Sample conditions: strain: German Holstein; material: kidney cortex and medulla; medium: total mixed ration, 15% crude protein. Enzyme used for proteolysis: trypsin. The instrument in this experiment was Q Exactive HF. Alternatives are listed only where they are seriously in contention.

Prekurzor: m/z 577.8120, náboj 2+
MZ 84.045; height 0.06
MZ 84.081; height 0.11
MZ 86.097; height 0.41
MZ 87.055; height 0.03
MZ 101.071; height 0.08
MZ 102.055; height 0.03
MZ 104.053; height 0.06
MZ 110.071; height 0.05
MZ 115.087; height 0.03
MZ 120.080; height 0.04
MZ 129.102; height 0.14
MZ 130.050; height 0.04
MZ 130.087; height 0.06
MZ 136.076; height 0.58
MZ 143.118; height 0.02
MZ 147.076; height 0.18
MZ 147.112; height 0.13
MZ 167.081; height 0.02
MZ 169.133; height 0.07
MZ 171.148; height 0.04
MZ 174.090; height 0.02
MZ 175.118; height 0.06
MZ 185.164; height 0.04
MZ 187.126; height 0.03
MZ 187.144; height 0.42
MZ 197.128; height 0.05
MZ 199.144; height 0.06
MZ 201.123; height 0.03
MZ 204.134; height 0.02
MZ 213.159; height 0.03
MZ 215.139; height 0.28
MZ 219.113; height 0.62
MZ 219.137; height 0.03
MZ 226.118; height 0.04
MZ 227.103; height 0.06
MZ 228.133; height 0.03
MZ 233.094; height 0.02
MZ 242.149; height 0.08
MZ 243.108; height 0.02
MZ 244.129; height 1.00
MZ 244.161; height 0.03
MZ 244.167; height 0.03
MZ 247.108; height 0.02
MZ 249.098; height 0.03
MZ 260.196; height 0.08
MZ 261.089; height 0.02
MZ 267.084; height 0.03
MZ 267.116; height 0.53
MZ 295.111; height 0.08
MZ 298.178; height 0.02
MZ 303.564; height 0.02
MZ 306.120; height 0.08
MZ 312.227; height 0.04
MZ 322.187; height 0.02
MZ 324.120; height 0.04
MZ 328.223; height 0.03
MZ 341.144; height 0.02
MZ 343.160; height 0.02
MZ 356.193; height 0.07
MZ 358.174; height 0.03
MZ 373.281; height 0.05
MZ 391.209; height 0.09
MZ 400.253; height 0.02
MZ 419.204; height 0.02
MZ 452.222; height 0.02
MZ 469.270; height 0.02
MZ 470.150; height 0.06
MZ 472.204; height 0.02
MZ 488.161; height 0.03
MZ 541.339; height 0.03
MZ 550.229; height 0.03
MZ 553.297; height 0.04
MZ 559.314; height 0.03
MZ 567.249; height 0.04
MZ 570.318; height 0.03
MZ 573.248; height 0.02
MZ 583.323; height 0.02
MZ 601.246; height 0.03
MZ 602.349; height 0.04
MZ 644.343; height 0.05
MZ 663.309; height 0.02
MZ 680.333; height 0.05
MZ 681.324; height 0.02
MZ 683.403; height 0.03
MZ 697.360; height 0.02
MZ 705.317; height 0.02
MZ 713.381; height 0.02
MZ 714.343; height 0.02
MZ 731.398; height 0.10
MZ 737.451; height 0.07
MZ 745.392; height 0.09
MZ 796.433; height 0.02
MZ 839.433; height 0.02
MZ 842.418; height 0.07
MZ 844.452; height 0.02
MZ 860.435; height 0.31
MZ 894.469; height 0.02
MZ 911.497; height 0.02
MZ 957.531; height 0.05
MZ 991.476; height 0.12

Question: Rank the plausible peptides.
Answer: TIIQNLNNPQ
Match probability: 99%
Other possibilities: none found

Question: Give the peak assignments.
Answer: 84.05 -> immonium Q-NH3, 86.10 -> immonium L/I, 87.06 -> immonium N, 101.07 -> immonium Q, 130.05 -> y1-NH3, 147.08 -> y1, 187.14 -> a2, 197.13 -> b2-H2O, 215.14 -> b2, 226.12 -> y2-H2O, 227.10 -> y2-NH3, 244.13 -> y2, 328.22 -> b3, 341.14 -> y3-NH3, 356.19 -> internal IQN, 358.17 -> y3, 553.30 -> b5-NH3, 570.32 -> b5, 683.40 -> b6, 894.47 -> b8-NH3, 911.50 -> b8

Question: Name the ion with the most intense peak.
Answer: That peak, m/z 244.129, is y2: the last 2 residues (PQ), charge 1+.

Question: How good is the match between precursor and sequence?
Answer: The m/z should be 577.8118 in theory, so the error is +0.3 ppm.

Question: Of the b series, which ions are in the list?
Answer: b2, b3, b5, b6 and b8.

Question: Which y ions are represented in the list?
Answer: y1, y2 and y3.